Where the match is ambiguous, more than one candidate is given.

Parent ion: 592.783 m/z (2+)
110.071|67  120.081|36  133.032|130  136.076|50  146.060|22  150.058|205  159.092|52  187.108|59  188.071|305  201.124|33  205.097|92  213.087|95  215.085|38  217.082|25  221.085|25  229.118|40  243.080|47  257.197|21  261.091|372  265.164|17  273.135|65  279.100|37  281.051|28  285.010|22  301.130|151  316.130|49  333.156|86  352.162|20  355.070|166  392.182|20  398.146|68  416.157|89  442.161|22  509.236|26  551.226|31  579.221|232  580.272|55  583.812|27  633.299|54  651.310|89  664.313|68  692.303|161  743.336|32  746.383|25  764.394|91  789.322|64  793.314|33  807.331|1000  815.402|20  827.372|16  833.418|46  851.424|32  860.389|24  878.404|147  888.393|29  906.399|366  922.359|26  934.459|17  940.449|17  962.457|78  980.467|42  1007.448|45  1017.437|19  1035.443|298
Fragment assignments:
y1 205.097
b4 509.236
b5 580.272
b6 651.310
b7 764.394
b8 851.424
b9 980.467
y2-18 316.130
b6-18 633.299
b7-18 746.383
b8-18 833.418
b9-18 962.457
imm. H 110.071
imm. W 159.092
Proposed sequence: EELHAALSEW
ID confidence: probable
PTMs: none; Chemical formula: C53H77N13O18; Monoisotopic mass: 1183.5510 Da; Explained intensity: 14%; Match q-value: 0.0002; Source protein: E3 ubiquitin-protein ligase TRIM31 (TRIM31, Q9BZY9); Protein's organism: Homo sapiens; Measured neutral mass: 1183.551 Da; Residues the ladder does not order: E1-H4
Apparently also in the isolation window: HYDYIDVEM (2+), giving y1 150.058, y2 279.100, b2 301.130, b3 416.157, b4 579.221, b5 692.303, b6 807.331, b7 906.399, b8 1035.443

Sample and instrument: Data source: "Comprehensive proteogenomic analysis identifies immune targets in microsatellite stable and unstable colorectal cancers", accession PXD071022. The sample derives from Homo sapiens. The sample: material: primary tumor tissue (sigmoid colon); clinical group: colon adenocarcinoma; extract: HLA class I peptides (W6/32 immunoprecipitation). Data were acquired on peptides that had not been treated with a protease. The data come from Orbitrap Ascend.